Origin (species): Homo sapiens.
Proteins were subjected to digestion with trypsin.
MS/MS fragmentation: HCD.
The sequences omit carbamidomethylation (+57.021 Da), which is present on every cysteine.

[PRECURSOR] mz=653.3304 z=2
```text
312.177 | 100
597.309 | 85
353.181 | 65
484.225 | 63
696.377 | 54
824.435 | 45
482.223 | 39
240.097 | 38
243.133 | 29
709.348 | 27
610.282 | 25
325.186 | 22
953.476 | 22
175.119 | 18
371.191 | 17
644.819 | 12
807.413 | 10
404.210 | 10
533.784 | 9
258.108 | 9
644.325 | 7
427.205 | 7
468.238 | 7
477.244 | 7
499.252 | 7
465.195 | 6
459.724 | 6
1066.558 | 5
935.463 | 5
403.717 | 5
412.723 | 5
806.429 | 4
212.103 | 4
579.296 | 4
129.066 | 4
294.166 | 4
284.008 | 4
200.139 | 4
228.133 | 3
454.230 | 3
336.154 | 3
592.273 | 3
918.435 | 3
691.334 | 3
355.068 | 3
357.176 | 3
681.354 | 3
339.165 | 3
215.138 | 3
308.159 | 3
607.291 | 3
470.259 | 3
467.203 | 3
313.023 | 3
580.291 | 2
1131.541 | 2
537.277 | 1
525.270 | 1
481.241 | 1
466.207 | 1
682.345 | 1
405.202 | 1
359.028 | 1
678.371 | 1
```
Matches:
1. [Gln->pyro-Glu]-QQLEQVLGDHR | 0.99
Error: -0.8 ppm
Matched intensity: 96%
Bond coverage: 9 of 10
From protein: Spindle and centriole-associated protein 1 (SPICE1, Q8N0Z3)
Protein's organism: Homo sapiens
Neutral mass: 1304.646 Da
Annotation: 175.119: y1 | 200.139: internal QV-28 | 212.103: a2 | 215.138: internal LE-28 | 228.133: internal QV | 240.097: b2 | 243.133: internal LE | 258.108: internal EQ | 294.166: y2-18 | 312.177: y2 | 325.186: a3 | 336.154: b3-17 | 339.165: internal EQV-18 | 353.181: b3 | 357.176: internal EQV | 371.191: internal QLE | 403.717: y7-18^2 | 404.210: y7-17^2 | 412.723: y7^2 | 427.205: y3 | 454.230: a4 | 465.195: b4-17 | 467.203: y4-17 | 468.238: y8-18^2 | 470.259: internal LEQV | 477.244: y8^2 | 482.223: b4 | 484.225: y4 | 499.252: internal QLEQ | 525.270: y9-17^2 | 533.784: y9^2 | 579.296: y5-18 | 592.273: b5-18 | 597.309: y5 | 610.282: b5 | 644.325: precursor-18^2 | 644.819: precursor-17^2 | 678.371: y6-18 | 681.354: a6 | 691.334: b6-18 | 696.377: y6 | 709.348: b6 | 806.429: y7-18 | 807.413: y7-17 | 824.435: y7 | 935.463: y8-18 | 953.476: y8 | 1066.558: y9 | 1131.541: b10